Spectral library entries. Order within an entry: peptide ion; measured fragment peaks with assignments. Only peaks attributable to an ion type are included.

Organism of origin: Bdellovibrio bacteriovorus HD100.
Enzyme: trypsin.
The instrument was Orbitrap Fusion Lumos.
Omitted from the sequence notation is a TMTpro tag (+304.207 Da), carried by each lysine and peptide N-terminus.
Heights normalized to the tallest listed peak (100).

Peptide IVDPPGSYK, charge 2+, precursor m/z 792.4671
305.214[9] [tag ion]; 390.302[12] [a1]; 418.297[27] [b1]; 451.319[11] [y1];
476.772[5] [y6++]; 489.372[2] [a2]; 502.229[2] [internal PPGSY]; 517.366[10] [b2];
614.382[4] [y2]; 632.392[68] [b3]; 701.413[3] [y3]; 758.435[7] [y4];
855.486[16] [y5]; 934.530[3] [y6-H2O]; 952.540[100] [y6]; 1067.562[4] [y7];
1166.636[3] [y8]
Assignment confidence: near certain

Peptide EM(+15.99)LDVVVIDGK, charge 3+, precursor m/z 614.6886
305.214[12] [tag ion]; 434.255[14] [b1]; 451.319[26] [y1]; 508.341[67] [y2];
581.292[35] [b2]; 605.351[9] [y3-H2O]; 623.366[88] [y3]; 694.382[24] [b3];
736.456[41] [y4]; 745.402[27] [b4-CH4SO]; 809.401[100] [b4]; 835.520[12] [y5];
908.470[59] [b5]; 943.545[9] [b6-CH4SO]; 1007.537[28] [b6]
Assignment confidence: near certain

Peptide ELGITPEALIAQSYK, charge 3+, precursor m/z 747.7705
199.107[5] [internal TP]; 200.102[2] [internal AQ]; 227.102[27] [internal PE]; 269.124[1] [internal AQS-H2O];
287.134[1] [internal AQS]; 298.139[40] [internal PEA]; 305.213[3] [tag ion]; 328.149[7] [internal TPE];
399.186[5] [internal TPEA]; 406.234[3] [y4-H2O++]; 411.223[8] [internal PEAL]; 434.257[6] [b1];
451.319[30] [y1]; 547.339[5] [b2]; 604.361[12] [b3]; 614.381[29] [y2];
683.402[2] [y3-H2O]; 689.451[5] [a4]; 701.413[37] [y3]; 717.444[40] [b4];
790.498[2] [a5]; 800.482[14] [b5-H2O]; 811.461[3] [y4-H2O]; 812.447[10] [y4-NH3];
818.491[100] [b5]; 829.471[16] [y4]; 900.508[23] [y5]; 996.563[2] [y6-NH3];
1013.593[5] [y6]; 1044.587[7] [b7]; 1087.631[1] [a8]; 1115.624[22] [b8];
1126.679[1] [y7]; 1200.717[1] [a9]; 1228.706[12] [b9]; 1341.791[1] [b10]
Assignment confidence: near certain